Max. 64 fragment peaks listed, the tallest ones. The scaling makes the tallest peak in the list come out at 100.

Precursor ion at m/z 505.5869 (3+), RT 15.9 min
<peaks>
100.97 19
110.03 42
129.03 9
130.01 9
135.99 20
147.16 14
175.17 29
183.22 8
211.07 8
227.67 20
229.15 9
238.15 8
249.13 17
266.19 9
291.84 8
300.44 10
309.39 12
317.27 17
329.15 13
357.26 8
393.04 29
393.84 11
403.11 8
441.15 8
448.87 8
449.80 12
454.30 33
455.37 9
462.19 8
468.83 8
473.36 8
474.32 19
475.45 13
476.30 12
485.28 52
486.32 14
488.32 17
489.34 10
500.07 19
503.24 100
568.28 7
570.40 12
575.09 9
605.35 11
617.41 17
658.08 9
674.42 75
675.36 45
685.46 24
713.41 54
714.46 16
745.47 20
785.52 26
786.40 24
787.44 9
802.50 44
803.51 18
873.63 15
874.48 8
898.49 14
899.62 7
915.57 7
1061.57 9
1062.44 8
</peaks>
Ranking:
#1 RGDSSPLQGYHAAR, probability 99%
Modified residues: none; Chemical formula: C63H99N23O21; Theoretical neutral mass: 1513.7386 Da; Error: +0.2 ppm; Bonds covered: 9 of 13; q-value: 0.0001; From protein: NADPH--hemoprotein reductase (TGME49_219630, S8G8K4); Protein positions: 307-320; Taxon: Toxoplasma gondii; Measured neutral mass: 1513.739 Da
Assignments: 110.03 [immonium H], 135.99 [immonium Y], 175.17 [y1], 227.67 [y4^2], 229.15 [y2-NH3], 309.39 [y5^2], 317.27 [y3], 329.15 [b3], 357.26 [b7^2], 449.80 [b9^2], 454.30 [y4], 455.37 [y4 M+1], 485.28 [b5-H2O], 486.32 [b5-H2O M+1], 503.24 [b5], 617.41 [y5], 674.42 [y6], 713.41 [b7], 714.46 [b7 M+1], 802.50 [y7], 803.51 [y7 M+1], 898.49 [b9], 899.62 [b9 M+1], 915.57 [y8], 1061.57 [b10]

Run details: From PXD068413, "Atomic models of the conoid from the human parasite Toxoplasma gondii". The sample comes from Toxoplasma gondii. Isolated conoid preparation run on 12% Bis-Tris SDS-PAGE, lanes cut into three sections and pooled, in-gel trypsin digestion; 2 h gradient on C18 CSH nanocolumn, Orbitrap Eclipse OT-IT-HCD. The proteins underwent trypsin digestion. Analysis was carried out on Orbitrap Eclipse. Fragments were measured at unit resolution, so match them within 0.5 m/z.